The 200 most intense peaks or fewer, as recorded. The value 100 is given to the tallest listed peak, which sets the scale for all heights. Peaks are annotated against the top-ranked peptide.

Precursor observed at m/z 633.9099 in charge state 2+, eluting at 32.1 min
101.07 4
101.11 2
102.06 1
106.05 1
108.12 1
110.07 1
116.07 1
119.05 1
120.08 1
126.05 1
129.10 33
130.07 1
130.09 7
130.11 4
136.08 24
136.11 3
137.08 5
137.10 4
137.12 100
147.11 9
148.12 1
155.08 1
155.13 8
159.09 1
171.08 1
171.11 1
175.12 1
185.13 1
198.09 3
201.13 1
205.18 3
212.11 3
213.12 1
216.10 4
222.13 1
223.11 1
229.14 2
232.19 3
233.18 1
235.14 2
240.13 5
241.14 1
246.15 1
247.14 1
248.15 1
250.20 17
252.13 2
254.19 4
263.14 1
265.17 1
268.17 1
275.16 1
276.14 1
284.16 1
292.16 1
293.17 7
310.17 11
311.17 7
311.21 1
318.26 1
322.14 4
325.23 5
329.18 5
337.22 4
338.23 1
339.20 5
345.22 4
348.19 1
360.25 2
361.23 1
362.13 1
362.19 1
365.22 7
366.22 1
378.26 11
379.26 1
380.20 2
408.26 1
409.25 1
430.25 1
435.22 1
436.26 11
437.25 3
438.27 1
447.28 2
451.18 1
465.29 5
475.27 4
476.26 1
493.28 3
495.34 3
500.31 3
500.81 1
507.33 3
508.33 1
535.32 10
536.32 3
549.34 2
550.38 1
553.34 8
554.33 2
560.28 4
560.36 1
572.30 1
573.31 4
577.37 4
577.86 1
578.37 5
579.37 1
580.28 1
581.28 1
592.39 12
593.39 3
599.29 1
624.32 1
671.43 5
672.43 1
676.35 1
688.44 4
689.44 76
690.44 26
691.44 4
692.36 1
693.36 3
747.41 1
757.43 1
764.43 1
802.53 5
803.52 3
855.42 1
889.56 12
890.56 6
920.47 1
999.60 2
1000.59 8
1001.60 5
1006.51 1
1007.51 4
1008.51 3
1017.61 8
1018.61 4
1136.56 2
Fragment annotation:
mz,ion
155.13,y1
254.19,y2
325.23,y3
495.34,y5
592.39,y6
689.44,y7
345.22,y7++
802.53,y8
889.56,y9
1017.61,y10
577.37,y11++
250.20,b2
378.26,b3
465.29,b4
578.37,b5
137.12,y1-H2O
999.60,y10-H2O
1000.59,y10-NH3
500.31,y10-H2O++
232.19,b2-H2O
233.18,b2-NH3
360.25,b3-H2O
361.23,b3-NH3
447.28,b4-H2O
550.38,a5
252.13,internal PPG
268.17,internal PGL
329.18,internal QSL
339.20,internal PGLA
365.22,internal LPPG
436.26,internal PPGLA
438.27,internal PGLAV
535.32,internal PPGLAV
101.07,imm. Q
366.22,internal LPPG isotope
379.26,b3 isotope
437.25,internal PPGLA isotope
500.81,y10-H2O++ isotope
536.32,internal PPGLAV isotope
579.37,b5 isotope
593.39,y6 isotope
690.44,y7 isotope
691.44,y7 2nd isotope
803.52,y8 isotope
890.56,y9 isotope
1001.60,y10-NH3 isotope
1018.61,y10 isotope
Putative peptide: LK(+8.01)QSLPPGLAVK(+8.01) - 99%
Mods: a heavy SILAC label on K2 and a heavy SILAC label on K12
Chemical formula: C46[13C]12H103N11[15N]4O15
Monoisotopic mass: 1265.8042 Da
Error: +0.8 ppm
Explained intensity: 61%
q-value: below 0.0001
Protein match: Large ribosomal subunit protein eL38 (RPL38, P63173)
Species: Homo sapiens
Measured neutral mass: 1265.805 Da

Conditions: Organism: Homo sapiens. The sample: strain: HEK293T; material: nuclear extract pull-down; extract: mononucleosome pull-down, in-gel digest; bait: H2AK119ub1 mononucleosome and unmodified H2A mononucleosome mixed. The protease here was trypsin. Mass spectrometer: Q Exactive. Fragmentation method: HCD.